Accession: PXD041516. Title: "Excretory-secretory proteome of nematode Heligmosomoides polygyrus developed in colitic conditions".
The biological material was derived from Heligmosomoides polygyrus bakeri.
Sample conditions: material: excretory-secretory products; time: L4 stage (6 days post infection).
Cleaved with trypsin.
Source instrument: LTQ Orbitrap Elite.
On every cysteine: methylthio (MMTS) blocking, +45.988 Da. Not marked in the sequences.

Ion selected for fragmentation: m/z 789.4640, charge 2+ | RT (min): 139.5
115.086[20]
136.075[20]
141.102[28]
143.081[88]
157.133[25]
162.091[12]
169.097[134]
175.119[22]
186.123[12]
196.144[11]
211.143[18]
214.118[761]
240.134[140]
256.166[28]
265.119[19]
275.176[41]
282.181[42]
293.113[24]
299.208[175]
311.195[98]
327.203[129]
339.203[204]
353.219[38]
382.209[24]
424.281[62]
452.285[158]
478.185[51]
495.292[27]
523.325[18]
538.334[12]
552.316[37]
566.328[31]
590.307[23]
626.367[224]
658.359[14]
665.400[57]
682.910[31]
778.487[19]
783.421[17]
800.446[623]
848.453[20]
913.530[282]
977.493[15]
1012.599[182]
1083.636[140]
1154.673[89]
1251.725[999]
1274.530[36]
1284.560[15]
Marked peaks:
1251.73 → y12
214.12 → b3
800.45 → y7
913.53 → y8
626.37 → y12^2
339.20 → internal PAAV
1012.60 → y9
299.21 → a4
452.29 → internal PAAVL
1083.64 → y10
240.13 → internal PAA
169.10 → internal PA
327.20 → b4
1154.67 → y11
143.08 → b2
665.40 → b8
282.18 → internal ALP
353.22 → internal AALP
566.33 → b7
682.91 → y13^2
141.10 → internal PA-CO
256.17 → internal AAL
495.29 → b6
382.21 → internal PLGN
590.31 → y5
175.12 → y1
115.09 → a2
778.49 → b9
211.14 → internal LP
783.42 → y7-NH3
186.12 → a3
538.33 → a7
Likeliest peptide: AAALPAAVLPLGNMIR (prob. 99%)
Modified residues: none
Molecular formula: C71H124N20O18S
Theoretical neutral mass: 1576.9123 Da
Precursor mass error: +0.7 ppm
Matched intensity: 90%
Bond coverage: 10 of 15
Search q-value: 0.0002
Source protein: Venom allergen/ancylostoma secreted protein-like 1 isoform 3 (G4XWW5)
Position in protein: 150-165
Neutral mass: 1576.913 Da
Peptide ends: one end was not made by the enzyme
Residues whose order the peaks leave open: P10-L11, G12-I15